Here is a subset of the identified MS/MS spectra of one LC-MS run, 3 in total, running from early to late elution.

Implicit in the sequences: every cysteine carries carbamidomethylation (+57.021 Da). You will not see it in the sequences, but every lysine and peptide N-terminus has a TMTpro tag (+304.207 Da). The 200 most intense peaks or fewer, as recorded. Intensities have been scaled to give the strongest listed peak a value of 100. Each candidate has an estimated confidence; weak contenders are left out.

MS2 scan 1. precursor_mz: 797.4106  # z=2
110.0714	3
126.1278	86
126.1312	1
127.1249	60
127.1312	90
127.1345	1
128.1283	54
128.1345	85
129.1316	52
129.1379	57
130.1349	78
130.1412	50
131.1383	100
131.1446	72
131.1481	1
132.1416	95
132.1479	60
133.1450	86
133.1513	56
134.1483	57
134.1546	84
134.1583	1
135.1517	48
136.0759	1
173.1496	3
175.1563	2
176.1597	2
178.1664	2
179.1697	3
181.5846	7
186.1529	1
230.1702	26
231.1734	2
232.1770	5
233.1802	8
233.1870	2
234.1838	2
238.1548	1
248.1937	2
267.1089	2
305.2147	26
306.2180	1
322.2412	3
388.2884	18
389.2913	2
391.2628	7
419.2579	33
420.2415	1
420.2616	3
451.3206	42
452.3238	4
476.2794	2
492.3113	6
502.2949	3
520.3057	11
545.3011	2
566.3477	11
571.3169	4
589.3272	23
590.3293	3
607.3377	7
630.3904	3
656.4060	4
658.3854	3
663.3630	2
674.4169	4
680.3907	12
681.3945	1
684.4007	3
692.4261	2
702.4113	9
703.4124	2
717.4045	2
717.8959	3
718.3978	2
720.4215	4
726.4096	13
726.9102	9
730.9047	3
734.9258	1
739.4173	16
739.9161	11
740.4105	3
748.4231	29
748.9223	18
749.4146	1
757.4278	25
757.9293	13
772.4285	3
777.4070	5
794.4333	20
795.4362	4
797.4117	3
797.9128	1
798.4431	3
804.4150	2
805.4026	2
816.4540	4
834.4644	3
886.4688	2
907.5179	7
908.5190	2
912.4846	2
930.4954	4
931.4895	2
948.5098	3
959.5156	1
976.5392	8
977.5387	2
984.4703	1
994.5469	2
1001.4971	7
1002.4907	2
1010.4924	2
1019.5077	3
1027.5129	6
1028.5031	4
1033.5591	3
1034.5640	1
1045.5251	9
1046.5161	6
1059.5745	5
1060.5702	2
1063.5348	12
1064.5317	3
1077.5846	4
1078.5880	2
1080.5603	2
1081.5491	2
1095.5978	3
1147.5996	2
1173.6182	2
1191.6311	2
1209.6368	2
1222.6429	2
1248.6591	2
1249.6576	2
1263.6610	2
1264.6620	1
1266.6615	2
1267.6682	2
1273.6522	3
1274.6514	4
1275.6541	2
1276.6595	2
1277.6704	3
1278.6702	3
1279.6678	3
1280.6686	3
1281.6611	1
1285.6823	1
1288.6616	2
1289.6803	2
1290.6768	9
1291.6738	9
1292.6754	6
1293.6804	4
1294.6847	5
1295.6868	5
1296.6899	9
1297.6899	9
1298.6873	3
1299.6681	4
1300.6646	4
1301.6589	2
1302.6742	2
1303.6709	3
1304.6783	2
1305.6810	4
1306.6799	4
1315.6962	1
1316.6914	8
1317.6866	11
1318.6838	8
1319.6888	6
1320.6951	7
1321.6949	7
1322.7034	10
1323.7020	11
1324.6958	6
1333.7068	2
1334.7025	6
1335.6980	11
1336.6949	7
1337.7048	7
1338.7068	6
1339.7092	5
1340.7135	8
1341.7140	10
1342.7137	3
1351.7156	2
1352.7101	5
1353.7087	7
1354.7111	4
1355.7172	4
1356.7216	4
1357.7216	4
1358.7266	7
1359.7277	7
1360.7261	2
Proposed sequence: NTS(+79.97)INNDK [near certain, 98%]
Mods: phosphorylation on S3
Elemental formula: C51[13C]14H111N14[15N]4O25P
Mass error: +0.6 ppm
Order taken from the database: none
Peak labels: tag reporter 131.14 | tag reporter 132.14 | tag reporter 127.13 | tag reporter 126.13 | tag reporter 133.15 | tag reporter 128.13 | tag reporter 134.15 | tag reporter 130.13 | tag reporter 131.14 | tag reporter 132.15 | tag reporter 127.12 | tag reporter 129.14 | tag reporter 134.15 | tag reporter 133.15 | tag reporter 128.13 | tag reporter 129.13 | tag reporter 130.14 | tag reporter 135.15 | y1 451.32 | b1 419.26 | p-H3PO4++ 748.42 | cleaved tag 305.21 | b3-H3PO4 589.33 | y4 794.43 | p-H3PO4++ 13C 748.92 | y3 680.39 | b2 520.31 | y2 566.35 | b7-H3PO4 1045.53 | b4-H3PO4 702.41 | y6-H3PO4 976.54 | a1 391.26 | y5 907.52 | a2 492.31 | y4-NH3 777.41 | y1 13C 452.32 | y7-H3PO4 1077.58 | b5-H3PO4 816.45 | b6-H3PO4 930.50 | y4 13C 795.44 | b3-H3PO4 13C 590.33 | b1 13C 420.26 | p++ 797.41 | b2-H2O 502.29 | y3-NH3 663.36 | y7-H3PO4 13C 1078.59 | y6-H3PO4 13C 977.54 | b4-H3PO4 13C 703.41 | y5 13C 908.52 | p++ 13C 797.91 | tag reporter 126.13 | y3 13C 681.39 | tag reporter 131.15 | tag reporter 127.13 | tag reporter 134.16 | cleaved tag 13C 306.22

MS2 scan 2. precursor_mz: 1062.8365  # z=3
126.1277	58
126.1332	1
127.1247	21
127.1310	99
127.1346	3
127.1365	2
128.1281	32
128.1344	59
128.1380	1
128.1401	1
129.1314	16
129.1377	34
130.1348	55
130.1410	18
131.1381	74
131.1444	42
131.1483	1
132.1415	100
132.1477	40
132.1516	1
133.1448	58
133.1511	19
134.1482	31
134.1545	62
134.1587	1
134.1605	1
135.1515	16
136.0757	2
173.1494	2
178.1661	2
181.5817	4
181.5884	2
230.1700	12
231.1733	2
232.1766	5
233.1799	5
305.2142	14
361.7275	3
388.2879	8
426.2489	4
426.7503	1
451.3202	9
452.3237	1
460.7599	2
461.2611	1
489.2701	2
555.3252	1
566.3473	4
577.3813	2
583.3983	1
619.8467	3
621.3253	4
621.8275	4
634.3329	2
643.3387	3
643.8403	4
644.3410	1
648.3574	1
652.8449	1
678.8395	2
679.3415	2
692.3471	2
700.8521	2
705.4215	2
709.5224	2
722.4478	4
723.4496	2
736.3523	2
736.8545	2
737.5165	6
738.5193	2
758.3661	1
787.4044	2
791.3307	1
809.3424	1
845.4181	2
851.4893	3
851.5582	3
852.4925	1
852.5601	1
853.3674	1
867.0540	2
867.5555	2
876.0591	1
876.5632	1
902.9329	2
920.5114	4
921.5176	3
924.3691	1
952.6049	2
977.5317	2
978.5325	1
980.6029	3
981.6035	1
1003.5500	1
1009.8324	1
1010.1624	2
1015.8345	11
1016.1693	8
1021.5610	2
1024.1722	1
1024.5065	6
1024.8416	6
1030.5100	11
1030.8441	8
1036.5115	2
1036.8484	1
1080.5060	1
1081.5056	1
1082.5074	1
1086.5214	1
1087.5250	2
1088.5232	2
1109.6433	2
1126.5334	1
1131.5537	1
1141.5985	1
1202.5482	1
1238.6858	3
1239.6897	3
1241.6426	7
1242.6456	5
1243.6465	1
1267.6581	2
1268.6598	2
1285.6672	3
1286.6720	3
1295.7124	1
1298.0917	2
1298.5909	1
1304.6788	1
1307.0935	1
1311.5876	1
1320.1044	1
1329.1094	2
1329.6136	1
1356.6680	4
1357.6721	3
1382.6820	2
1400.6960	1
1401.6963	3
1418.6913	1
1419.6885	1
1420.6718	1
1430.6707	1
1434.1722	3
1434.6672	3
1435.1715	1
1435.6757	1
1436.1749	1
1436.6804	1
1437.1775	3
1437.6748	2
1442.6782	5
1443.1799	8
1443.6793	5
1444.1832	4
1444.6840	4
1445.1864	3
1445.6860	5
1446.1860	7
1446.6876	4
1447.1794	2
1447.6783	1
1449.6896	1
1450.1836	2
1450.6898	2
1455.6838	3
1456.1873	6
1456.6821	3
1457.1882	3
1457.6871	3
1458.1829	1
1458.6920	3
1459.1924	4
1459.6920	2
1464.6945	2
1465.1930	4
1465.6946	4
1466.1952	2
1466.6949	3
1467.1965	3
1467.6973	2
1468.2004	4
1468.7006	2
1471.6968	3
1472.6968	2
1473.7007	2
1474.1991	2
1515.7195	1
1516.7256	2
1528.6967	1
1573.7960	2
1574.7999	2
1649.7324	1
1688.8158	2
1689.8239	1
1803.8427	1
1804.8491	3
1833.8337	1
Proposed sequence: KNEEEGYDDDTYTS(+79.97)ERDK [near certain, 98%]
Mods: phosphorylation on S14
Elemental formula: C113[13C]21H208N27[15N]6O53P
Mass error: +0.5 ppm
Order taken from the database: Y7-D8, T11-S14
Peak labels: tag reporter 132.14 | tag reporter 127.13 | tag reporter 131.14 | tag reporter 134.15 | tag reporter 128.13 | tag reporter 126.13 | tag reporter 133.14 | tag reporter 130.13 | tag reporter 131.14 | tag reporter 132.15 | tag reporter 129.14 | tag reporter 128.13 | tag reporter 134.15 | tag reporter 127.12 | tag reporter 133.15 | tag reporter 130.14 | tag reporter 129.13 | tag reporter 135.15 | cleaved tag 305.21 | y1 451.32 | b1 737.52 | y3 722.45 | y2 566.35 | y4++ 426.25 | y8-H3PO4++ 13C 643.84 | y5-H3PO4 920.51 | y8-H3PO4 13C 1286.67 | y8-H3PO4 1285.67 | y8-H3PO4++ 643.34 | y3++ 361.73 | b3 980.60 | y4 851.49 | b5++ 619.85 | b5 1238.69 | tag reporter 127.13 | b2 851.56 | y5-H3PO4 13C 921.52 | b5 13C 1239.69 | b4 1109.64 | y5-H3PO4++ 460.76 | imm. Y 136.08 | tag reporter 127.14 | b8 13C 1574.80 | y9-H3PO4++ 700.85 | a1 709.52 | y3 13C 723.45 | b8++ 787.40 | y3-NH3 705.42 | b8 1573.80 | b1 13C 738.52 | y6-H3PO4 1021.56 | a3 952.60 | b9 1688.82 | y10-H3PO4 13C 1516.73 | y1 13C 452.32 | b9 13C 1689.82 | y9-H3PO4 1400.70 | y5-H3PO4++ 13C 461.26 | tag reporter 128.14 | b3 13C 981.60 | b6++ 648.36 | tag reporter 134.16 | b4++ 555.33 | tag reporter 132.15 | y4++ 13C 426.75 | tag reporter 134.16 | y10-H3PO4 1515.72 | y8-H3PO4++ 13C2 644.34 | y10-H3PO4++ 758.37 | b2 13C 852.56 | b6 1295.71 | y4 13C 852.49 | b10 1803.84 | tag reporter 128.14 | tag reporter 126.13 | tag reporter 131.15

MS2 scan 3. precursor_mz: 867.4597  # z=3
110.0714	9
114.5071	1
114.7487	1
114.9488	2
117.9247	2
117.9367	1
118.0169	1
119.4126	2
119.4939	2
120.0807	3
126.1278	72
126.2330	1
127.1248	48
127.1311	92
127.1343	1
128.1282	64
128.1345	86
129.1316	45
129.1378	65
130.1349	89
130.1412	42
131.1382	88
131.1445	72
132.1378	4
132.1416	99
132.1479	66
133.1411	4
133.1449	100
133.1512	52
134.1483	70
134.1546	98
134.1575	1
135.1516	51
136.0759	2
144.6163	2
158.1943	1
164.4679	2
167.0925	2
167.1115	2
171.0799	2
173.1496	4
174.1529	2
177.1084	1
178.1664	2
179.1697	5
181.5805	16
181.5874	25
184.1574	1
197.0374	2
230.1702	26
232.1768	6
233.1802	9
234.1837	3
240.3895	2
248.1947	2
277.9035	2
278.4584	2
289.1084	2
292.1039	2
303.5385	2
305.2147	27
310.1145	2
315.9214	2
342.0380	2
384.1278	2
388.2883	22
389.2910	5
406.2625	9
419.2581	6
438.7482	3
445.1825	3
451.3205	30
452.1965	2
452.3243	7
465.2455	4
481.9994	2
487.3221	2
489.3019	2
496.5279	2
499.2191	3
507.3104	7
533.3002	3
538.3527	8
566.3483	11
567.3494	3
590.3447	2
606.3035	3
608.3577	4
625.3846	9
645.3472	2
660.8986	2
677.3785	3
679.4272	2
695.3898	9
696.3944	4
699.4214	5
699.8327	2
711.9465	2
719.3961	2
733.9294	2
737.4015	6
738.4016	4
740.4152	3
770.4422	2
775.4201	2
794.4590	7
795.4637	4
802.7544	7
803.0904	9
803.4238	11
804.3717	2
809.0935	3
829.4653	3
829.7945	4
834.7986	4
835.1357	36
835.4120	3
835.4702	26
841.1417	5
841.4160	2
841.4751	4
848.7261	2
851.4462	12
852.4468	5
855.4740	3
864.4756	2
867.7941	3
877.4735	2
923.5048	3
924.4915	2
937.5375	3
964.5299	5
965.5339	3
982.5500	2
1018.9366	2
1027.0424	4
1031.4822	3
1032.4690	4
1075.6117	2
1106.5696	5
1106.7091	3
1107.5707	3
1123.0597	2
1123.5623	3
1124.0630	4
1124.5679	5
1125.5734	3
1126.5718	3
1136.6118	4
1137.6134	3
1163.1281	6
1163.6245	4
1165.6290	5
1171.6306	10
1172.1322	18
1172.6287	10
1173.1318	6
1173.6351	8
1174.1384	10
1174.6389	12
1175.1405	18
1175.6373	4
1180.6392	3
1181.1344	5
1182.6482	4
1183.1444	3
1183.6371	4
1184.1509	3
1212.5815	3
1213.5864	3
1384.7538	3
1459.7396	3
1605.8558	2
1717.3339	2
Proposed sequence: TTTENIKS(+79.97)NEVEDK [near certain, 99%]
Mods: phosphorylation on S8
Elemental formula: C89[13C]21H186N21[15N]6O41P
Mass error: +0.3 ppm
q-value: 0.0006
Order taken from the database: K7-N9
Peak labels: tag reporter 133.14 | tag reporter 132.14 | tag reporter 134.15 | tag reporter 127.13 | tag reporter 130.13 | tag reporter 131.14 | tag reporter 128.13 | tag reporter 126.13 | tag reporter 131.14 | tag reporter 134.15 | tag reporter 132.15 | tag reporter 129.14 | tag reporter 128.13 | tag reporter 133.15 | tag reporter 135.15 | tag reporter 127.12 | tag reporter 129.13 | tag reporter 130.14 | y1 451.32 | cleaved tag 305.21 | b5 851.45 | y2 566.35 | b1 406.26 | y3 695.39 | b2 507.31 | y1 13C 452.32 | y4 794.46 | b4 737.40 | b6 964.53 | y7-H3PO4 1106.57 | b5 13C 852.45 | b4 13C 738.40 | p-H3PO4+++ 834.80 | y3 13C 696.39 | tag reporter 132.14 | y4 13C 795.46 | tag reporter 133.14 | b3 608.36 | b6 13C 965.53 | y7-H3PO4 13C 1107.57 | y2 13C 567.35 | y5 923.50 | y3-H2O 677.38 | b3-H2O 590.34 | b2-H2O 489.30 | b4-H2O 719.40 | tag reporter 127.13 | tag reporter 134.16

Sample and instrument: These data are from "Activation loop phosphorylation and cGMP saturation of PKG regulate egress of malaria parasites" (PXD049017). The sample derives from Plasmodium falciparum 3D7. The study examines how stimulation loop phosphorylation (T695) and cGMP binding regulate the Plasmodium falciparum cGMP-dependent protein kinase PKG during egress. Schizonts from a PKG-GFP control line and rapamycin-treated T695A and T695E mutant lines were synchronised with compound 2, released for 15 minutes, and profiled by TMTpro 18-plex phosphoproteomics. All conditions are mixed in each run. Conditions of this sample: strain: 3D7; material: schizonts; treatment: compound 2 for 2 h then washout for 15 min; extract: phosphopeptides (SMOAC TiO2 and Fe-NTA), high pH reversed-phase fraction; tmt mix: PKG-GFP control, pkg T695A and pkg T695E lines (rapamycin treated), 3 biological x 2 technical replicates; fraction: 4. The peptides come from proteins digested with trypsin. The measurements used Orbitrap Eclipse as the mass spectrometer and HCD for fragmentation.